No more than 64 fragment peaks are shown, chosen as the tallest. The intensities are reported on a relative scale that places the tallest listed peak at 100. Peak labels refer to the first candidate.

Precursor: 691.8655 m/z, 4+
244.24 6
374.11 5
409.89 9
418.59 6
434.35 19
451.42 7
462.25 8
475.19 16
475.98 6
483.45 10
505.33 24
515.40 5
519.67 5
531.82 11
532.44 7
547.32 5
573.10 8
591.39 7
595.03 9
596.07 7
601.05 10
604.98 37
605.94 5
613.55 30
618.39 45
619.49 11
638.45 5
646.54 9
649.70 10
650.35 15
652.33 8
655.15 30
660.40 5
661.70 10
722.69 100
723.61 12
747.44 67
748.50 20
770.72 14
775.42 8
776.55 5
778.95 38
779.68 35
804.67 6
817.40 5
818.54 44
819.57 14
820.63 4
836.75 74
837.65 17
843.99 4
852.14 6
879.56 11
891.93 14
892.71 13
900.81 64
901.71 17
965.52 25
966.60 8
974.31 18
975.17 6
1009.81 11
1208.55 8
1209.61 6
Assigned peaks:
| m/z | ion |
|---|---|
| 531.82 | y6++ |
| 613.55 | y7++ |
| 722.69 | y9++ |
| 778.95 | y10++ |
| 519.67 | y10+++ |
| 836.75 | y11++ |
| 900.81 | y12++ |
| 601.05 | y12+++ |
| 974.31 | y13++ |
| 649.70 | y13+++ |
| 1009.81 | y14++ |
| 434.35 | b1+ |
| 505.33 | b2+ |
| 618.39 | b3+ |
| 747.44 | b4+ |
| 818.54 | b5+ |
| 483.45 | b6++ |
| 547.32 | b7++ |
| 1208.55 | b8+ |
| 604.98 | b8++ |
| 661.70 | b9++ |
| 852.14 | b12++ |
| 652.33 | b9-H2O++ |
| 770.72 | b11++ or y10-NH3++ |
| 965.52 | b6+ or b14++ |
| 619.49 | b3+ iso1 |
| 748.50 | b4+ iso1 |
| 819.57 | b5+ iso1 |
| 1209.61 | b8+ iso1 |
Peptide: [iTRAQ8plex]-EALEAM[Oxidation]QDLAM[Oxidation]YINEVK[iTRAQ8plex]R - 99%
Chemical formula: C105[13C]14H198N30[15N]2O38S2
Intensity explained: 68%
Bond coverage: 11 of 17
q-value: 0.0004
Protein match: Vav guanine nucleotide exchange factor 2 (Vav2, A0ABK0LN59)
Location: 361-378

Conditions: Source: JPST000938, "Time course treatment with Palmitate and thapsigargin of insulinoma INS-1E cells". The biological source of the sample is Rattus rattus. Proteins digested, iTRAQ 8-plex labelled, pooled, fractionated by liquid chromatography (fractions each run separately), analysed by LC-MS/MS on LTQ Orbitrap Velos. Sample conditions: material: INS-1E insulinoma cells; strain: INS-1E. The protein sample was treated with trypsin for digestion. Data were collected with CID fragmentation on LTQ Orbitrap Velos. The fragment scans are low resolution (about ±0.5 m/z).